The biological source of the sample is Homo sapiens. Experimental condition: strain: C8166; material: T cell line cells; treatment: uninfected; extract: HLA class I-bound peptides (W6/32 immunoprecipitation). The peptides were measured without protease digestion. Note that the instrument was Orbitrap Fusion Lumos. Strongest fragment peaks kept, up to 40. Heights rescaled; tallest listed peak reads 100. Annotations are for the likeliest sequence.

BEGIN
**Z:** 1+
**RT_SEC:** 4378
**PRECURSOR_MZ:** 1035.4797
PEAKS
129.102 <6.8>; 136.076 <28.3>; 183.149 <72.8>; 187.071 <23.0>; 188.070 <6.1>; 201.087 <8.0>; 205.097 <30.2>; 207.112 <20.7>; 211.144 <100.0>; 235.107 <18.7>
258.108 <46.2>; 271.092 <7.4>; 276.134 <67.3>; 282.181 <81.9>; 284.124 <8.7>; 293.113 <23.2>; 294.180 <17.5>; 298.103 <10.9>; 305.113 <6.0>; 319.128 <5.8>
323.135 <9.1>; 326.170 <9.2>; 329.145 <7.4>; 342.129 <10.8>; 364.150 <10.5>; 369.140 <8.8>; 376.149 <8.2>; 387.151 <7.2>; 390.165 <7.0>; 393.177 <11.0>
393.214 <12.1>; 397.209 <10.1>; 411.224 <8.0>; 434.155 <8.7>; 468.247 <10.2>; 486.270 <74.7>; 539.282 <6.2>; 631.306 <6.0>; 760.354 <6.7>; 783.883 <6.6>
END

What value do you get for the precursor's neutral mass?
The neutral mass is 1034.472 Da, from (m/z − 1.00728) × 1.

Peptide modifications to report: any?
The answer is no.

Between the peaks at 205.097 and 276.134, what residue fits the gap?
The gap amounts to 71.037; the matching residue is alanine (A) at residue mass 71.037.

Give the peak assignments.
205.097: y1, 276.134: y2, 486.270: y4, 187.071: b2, 258.108: b3, 760.354: b7, 282.181: internal-PLA, 364.150: internal-EAY, 390.165: internal-YEP, 411.224: internal-EPLA, 136.076: imm. Y

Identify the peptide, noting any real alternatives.
GEAYEPLAW
Match probability: 95%